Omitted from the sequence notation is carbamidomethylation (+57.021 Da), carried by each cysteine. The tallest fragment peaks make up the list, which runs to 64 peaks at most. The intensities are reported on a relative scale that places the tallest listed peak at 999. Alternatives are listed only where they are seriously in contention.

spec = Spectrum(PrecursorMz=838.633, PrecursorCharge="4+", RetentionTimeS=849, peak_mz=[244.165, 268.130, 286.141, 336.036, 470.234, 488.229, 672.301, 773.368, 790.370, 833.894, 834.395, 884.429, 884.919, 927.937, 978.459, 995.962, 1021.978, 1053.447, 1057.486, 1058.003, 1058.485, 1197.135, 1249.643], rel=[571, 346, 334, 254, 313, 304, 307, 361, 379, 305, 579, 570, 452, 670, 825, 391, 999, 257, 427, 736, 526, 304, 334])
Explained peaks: 244.165 (y2), 773.368 (y7), 1249.643 (y11), 790.370 (y14(2+)), 833.894 (y15(2+)), 884.429 (y16(2+)), 927.937 (y17(2+)), 978.459 (y18(2+)), 1021.978 (y19(2+)), 1057.486 (y20(2+)), 286.141 (b3-H2O), 488.229 (b5-H2O), 834.395 (y15(2+)+i)
Suggested sequence: TTTTTTTTNDAEASTSTSSENPNHKNAETNPK
Confidence: 90%
PTMs: none
Elemental formula: C132H215N41O61
Share of listed intensity explained: 63%
Precursor neutral mass: 3350.503 Da
Order not shown by the fragments: T1-E12, S19-N21, P22-K25, N26-N30, P31-K32

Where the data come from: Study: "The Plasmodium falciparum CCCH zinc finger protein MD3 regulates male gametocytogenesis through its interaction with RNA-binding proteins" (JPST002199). BioID proximity labelling in gametocytes, streptavidin enrichment of biotinylated proteins, then LC-MS/MS proteomics. Sample conditions: organism: Plasmodium falciparum. Proteolysis: trypsin. Tandem mass spectra were obtained by HCD.